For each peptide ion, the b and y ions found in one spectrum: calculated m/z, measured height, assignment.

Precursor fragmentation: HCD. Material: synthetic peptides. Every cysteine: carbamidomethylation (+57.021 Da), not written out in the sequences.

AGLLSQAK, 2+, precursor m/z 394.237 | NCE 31
129.0659 25 b2
147.1128 59 y1
218.1499 19 y2
242.1499 36 b3
273.6659 4 y5^2
330.2080 8 y6^2
346.2085 6 y3
355.2340 1 b4
433.2405 87 y4
442.2660 5 b5
546.3246 100 y5
570.3246 3 b6
641.3617 9 b7
659.4086 19 y6
716.4301 34 y7

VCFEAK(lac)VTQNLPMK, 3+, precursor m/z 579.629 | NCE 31
147.1128 30 y1
260.1064 3 b2
375.2061 100 y3
416.2233 7 y7^2
488.2901 18 y4
602.3331 32 y5
607.2545 1 b5
681.8397 4 b11^2
730.3916 18 y6
739.3896 4 y12^2
831.4393 74 y7
930.5077 25 y8
1201.6609 2 y10

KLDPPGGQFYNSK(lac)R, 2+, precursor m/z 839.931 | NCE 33
175.1190 9 y1
242.1863 3 b2
357.2133 30 b3
454.2660 2 b4
576.3100 4 y4
613.3016 23 y10^2
661.8280 100 y11^2
665.3617 2 b7
719.3415 2 y12^2
739.3734 6 y5
886.4418 7 y6
1014.5003 2 y7
1071.5217 6 y8
1128.5432 14 y9
1225.5961 36 y10
1304.6270 4 b12
1322.6488 65 y11
1437.6757 5 y12

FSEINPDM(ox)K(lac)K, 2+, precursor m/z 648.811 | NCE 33
147.1128 41 y1
235.1077 20 b2
347.2289 26 y2
353.6756 11 y5^2
364.1503 37 b3
477.2344 5 b4
494.2643 19 y3
609.2913 6 y4
688.3301 6 b6
706.3440 100 y5
820.3869 56 y6
933.4710 21 y7
1062.5135 7 y8
1149.5457 13 y9

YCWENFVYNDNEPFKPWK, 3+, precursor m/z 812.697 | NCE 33
147.1128 17 y1
324.1013 61 b2
333.1921 21 y2
401.7342 5 y6^2
430.2449 100 y3
510.1806 5 b3
558.3398 14 y4
637.8118 5 y10^2
639.2231 4 b4
705.4083 4 y5
719.3435 12 y11^2
753.2661 4 b5
768.8777 8 y12^2
802.4610 65 y6
842.4119 5 y13^2
900.3345 7 b6
931.5036 5 y7
963.9547 3 y15^2
999.4029 3 b7
1045.5465 15 y8
1056.9944 5 y16^2
1160.5735 14 y9
1274.6165 26 y10
1437.6797 40 y11
1536.7482 12 y12
1683.8165 3 y13

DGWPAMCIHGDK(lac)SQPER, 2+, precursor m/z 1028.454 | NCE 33
175.1190 25 y1
359.1350 22 b3
401.2143 35 y3
456.1878 11 b4
527.2249 8 b5
529.2729 8 y4
563.2678 18 y9^2
616.3049 13 y5
619.8098 3 y10^2
658.2654 4 b6
816.4210 45 y6
931.4479 12 y7
970.9407 6 y16^2
988.4694 87 y8
1125.4604 5 b10
1125.5283 100 y9
1238.6124 34 y10